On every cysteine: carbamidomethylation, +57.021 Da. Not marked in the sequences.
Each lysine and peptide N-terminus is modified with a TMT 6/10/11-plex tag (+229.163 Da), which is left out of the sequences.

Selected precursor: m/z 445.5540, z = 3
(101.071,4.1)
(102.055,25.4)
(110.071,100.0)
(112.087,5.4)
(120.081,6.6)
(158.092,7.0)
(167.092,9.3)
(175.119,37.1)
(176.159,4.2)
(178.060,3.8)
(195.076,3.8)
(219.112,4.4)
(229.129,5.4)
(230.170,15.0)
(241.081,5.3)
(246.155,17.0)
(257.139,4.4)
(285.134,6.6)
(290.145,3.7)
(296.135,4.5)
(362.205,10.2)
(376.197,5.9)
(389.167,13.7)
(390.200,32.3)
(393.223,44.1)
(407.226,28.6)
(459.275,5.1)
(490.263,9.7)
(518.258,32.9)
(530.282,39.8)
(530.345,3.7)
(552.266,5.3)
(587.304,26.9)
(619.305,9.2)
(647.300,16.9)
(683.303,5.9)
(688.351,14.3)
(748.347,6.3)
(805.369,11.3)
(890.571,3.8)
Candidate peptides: {"CQQ(deam)TGHFAR": "high, 98%"}
Molecular formula: C53[13C]4H88N17[15N]O17S
Error: +0.1 ppm
Intensity explained: 80%
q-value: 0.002
Protein match: RNA helicase (NEMVEDRAFT_v1g782, A7T8H9)
Precursor neutral mass: 1333.640 Da
Order not fixed by the main ion series: none
What each peak is:
* 101.071 = imm(Q)
* 110.071 = imm(H)
* 112.087 = imm(R-NH3)
* 120.081 = imm(F)
* 158.092 = y1-NH3
* 175.119 = y1
* 219.112 = FA internal
* 229.129 = y2-NH3
* 230.170 = tag ion
* 246.155 = y2
* 257.139 = HF-CO internal
* 285.134 = HF internal
* 296.135 = TGH internal
* 362.205 = a1
* 376.197 = y3-NH3
* 390.200 = b1
* 393.223 = y3
* 490.263 = a2
* 518.258 = b2
* 530.282 = y4
* 587.304 = y5
* 619.305 = a3
* 647.300 = b3
* 688.351 = y6
* 748.347 = b4
* 805.369 = b5

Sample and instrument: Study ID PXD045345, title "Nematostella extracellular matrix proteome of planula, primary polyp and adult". Biological source: Nematostella vectensis. Experimental condition: material: decellularized mesoglea (extracellular matrix). Cleaved with trypsin. Analysis was carried out on Q Exactive.